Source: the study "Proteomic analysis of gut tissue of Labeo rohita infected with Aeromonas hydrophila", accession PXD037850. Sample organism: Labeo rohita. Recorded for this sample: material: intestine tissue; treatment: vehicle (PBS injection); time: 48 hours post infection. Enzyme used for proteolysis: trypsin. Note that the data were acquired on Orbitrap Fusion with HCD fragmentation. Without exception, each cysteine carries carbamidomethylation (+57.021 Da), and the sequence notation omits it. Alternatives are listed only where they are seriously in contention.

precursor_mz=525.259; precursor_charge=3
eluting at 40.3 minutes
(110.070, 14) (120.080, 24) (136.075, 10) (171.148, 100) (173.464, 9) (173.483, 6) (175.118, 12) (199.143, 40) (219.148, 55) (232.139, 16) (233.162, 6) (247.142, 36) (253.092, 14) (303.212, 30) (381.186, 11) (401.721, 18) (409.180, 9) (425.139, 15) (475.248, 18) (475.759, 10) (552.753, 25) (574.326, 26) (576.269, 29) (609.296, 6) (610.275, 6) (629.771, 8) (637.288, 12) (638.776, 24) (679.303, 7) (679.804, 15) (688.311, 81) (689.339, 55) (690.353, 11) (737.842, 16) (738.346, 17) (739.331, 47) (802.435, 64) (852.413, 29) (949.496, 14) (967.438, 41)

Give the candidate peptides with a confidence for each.
VVVGDHDIYTNEGR
Est. probability: 99%

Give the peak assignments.
y1 at 175.118; y2 at 232.139; y5 at 576.269; y6 at 739.331; y7 at 852.413; y8 at 967.438; y9++ at 552.753; y11++ at 638.776; y12++ at 688.311; y13++ at 737.842; b2 at 199.143; y11-H2O++ at 629.771; y12-H2O++ at 679.303; a2 at 171.148; internal-DH at 253.092; internal-VGDH at 409.180; internal-GDHD at 425.139; immonium H at 110.070; immonium Y at 136.075; y13++ 13C at 738.346

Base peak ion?
Identity of m/z 171.148: a2 - the first 2 residues (VV), charge 1+, minus CO.

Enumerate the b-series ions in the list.
b2.

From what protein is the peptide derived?
pancreatic elastase (ROHU_002227, A0A498NIE7), residues 84 to 97; the same sequence is also encoded elsewhere (other genes: 1).

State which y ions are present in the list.
y1, y2, y5, y6, y7, y8, y9, y11, y12 and y13.